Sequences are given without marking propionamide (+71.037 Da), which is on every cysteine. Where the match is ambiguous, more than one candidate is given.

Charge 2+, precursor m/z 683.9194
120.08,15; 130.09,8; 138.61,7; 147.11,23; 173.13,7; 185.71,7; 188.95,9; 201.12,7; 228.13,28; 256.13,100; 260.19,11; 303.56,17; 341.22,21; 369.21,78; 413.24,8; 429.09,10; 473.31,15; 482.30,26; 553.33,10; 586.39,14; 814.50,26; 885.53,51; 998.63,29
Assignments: 130.09 = y1-NH3 | 147.11 = y1 | 228.13 = a2 | 256.13 = b2 | 260.19 = y2 | 341.22 = a3 | 369.21 = b3 | 413.24 = LAEV internal | 473.31 = y4 | 482.30 = b4 | 553.33 = b5 | 586.39 = y5 | 814.50 = y7 | 885.53 = y8 | 998.63 = y9
Best candidate: [Formyl]-NLLLAEVINVIK, probability 90%
Mods: formylation on the N-terminus
Formula: C63H111N15O18
Precursor error: +0.8 ppm
Explained intensity: 85%
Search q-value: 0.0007

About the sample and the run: The sample comes from Bos taurus. Sample details: strain: German Holstein; material: kidney cortex and medulla; medium: total mixed ration, 15% crude protein. The protease here was trypsin. Instrument for these spectra: Q Exactive HF.